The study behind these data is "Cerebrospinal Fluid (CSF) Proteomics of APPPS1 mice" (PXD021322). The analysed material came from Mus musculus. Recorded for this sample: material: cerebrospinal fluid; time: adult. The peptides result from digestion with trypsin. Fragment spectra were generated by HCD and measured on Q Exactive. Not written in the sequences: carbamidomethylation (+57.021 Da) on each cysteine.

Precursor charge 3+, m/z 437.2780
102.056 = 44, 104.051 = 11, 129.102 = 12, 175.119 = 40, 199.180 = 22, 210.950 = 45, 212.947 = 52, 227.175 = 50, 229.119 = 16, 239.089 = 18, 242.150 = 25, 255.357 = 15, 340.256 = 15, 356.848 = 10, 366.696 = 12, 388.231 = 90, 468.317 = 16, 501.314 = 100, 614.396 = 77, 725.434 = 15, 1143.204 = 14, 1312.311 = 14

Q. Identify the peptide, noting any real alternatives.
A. ILLQVEILNVR
Chance of being right: 99%
Also possible: none found

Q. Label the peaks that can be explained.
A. 501.31 is y4 | 388.23 is y3 | 614.40 is y5 | 227.18 is b2 | 102.06 is imm(E) | 175.12 is y1 | 242.15 is internal LQ | 199.18 is a2 | 229.12 is internal VE | 468.32 is b4 | 340.26 is b3 | 725.43 is y6-H2O

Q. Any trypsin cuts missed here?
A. None present.

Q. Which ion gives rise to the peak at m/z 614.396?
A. At m/z 614.396: y5, corresponding to the last 5 residues (ILNVR), charge 1+.